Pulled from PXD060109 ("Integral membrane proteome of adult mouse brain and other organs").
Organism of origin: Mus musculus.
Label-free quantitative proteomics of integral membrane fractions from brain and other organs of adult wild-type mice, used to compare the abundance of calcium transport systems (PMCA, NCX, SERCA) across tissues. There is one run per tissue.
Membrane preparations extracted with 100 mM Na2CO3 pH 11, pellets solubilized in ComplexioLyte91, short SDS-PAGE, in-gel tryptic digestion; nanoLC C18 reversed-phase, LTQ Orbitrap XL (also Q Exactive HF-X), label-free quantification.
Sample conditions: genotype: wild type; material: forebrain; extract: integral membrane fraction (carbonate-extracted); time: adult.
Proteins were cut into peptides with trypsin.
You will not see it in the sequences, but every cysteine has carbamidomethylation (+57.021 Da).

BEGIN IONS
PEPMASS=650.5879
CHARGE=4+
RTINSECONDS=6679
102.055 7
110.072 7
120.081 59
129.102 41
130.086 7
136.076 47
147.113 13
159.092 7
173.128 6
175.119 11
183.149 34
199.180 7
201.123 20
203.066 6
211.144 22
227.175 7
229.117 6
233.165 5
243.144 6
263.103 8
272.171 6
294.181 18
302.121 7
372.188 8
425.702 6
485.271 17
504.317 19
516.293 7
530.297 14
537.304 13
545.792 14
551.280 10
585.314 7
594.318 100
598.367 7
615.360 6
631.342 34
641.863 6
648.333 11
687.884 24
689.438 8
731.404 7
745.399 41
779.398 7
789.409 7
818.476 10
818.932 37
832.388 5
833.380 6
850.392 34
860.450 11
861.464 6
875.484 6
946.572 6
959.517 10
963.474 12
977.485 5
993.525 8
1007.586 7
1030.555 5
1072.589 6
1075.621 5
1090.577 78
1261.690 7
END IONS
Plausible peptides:
1. NKELYSDLFDIGEEKEGKPIFK, high, 99%
Modified residues: none; Formula: C119H183N27O38; Mass error: +0.3 ppm; Intensity explained: 62%; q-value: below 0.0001; Precursor neutral mass: 2598.322 Da; Residues the ladder does not order: N1-K2, S6-D7, G12-E13, G17-K18, P19-I20
Fragment ions: 147.113 (y1), 294.181 (y2), 504.317 (y4), 689.438 (y6), 818.476 (y7), 946.572 (y8), 1075.621 (y9), 631.342 (y11^2), 687.884 (y12^2), 745.399 (y13^2), 818.932 (y14^2), 243.144 (b2), 372.188 (b3), 485.271 (b4), 648.333 (b5), 850.392 (b7), 425.702 (b7^2), 963.474 (b8), 129.102 (y1-18), 130.086 (y1-17), 594.318 (y10-17^2), 832.388 (b7-18), 201.123 (int DL-28), 203.066 (int SD), 229.117 (int DL), 263.103 (int FD), 102.055 (imm(E)), 120.081 (imm(F)), 136.076 (imm(Y))
Likely also present: LPPTLLDQFEK, 2+, precursor 650.86. Ions: 211.144 (b2), 551.280 (y4), 779.398 (y6), 993.525 (y8), 1090.577 (y9)